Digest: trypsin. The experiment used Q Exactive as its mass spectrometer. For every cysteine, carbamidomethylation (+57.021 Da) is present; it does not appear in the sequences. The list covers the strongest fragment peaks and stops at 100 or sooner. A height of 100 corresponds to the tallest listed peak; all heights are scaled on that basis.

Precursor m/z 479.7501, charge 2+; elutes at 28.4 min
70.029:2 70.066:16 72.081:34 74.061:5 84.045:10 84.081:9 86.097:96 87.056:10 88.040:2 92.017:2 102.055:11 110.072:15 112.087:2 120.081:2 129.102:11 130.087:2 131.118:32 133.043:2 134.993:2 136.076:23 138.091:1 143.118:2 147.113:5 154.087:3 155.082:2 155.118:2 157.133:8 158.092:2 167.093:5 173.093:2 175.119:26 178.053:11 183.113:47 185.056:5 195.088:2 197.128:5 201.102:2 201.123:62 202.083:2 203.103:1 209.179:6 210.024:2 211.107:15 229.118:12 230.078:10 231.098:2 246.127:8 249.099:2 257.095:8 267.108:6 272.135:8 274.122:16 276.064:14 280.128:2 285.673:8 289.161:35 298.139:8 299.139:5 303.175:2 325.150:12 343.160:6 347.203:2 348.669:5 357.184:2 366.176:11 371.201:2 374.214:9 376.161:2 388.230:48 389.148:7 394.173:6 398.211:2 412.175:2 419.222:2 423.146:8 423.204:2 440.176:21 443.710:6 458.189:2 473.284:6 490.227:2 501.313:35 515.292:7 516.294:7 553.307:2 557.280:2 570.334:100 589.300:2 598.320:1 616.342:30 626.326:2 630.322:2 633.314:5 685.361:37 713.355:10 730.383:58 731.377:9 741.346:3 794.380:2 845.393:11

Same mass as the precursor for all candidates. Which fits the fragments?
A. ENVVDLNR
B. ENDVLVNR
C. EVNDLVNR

C
The b and y ions that match come to 4 for A, 5 for B and 9 for C.

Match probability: 99%
Assigned peaks: 72.081 = imm. V | 84.045 = imm. E-H2O | 86.097 = imm. L/I | 87.056 = imm. N | 88.040 = imm. D | 102.055 = a(1) | 112.087 = imm. R-NH3 | 158.092 = y(1)-NH3 | 175.119 = y(1) | 201.123 = a(2) | 202.083 = int ND-CO | 211.107 = b(2)-H2O | 229.118 = b(2) | 230.078 = int ND | 272.135 = y(2)-NH3 | 289.161 = y(2) | 325.150 = b(3)-H2O | 343.160 = b(3) | 357.184 = y(6)-NH3++ | 371.201 = y(3)-NH3 | 388.230 = y(3) | 440.176 = b(4)-H2O | 458.189 = b(4) | 501.313 = y(4) | 616.342 = y(5) | 713.355 = y(6)-NH3 | 730.383 = y(6)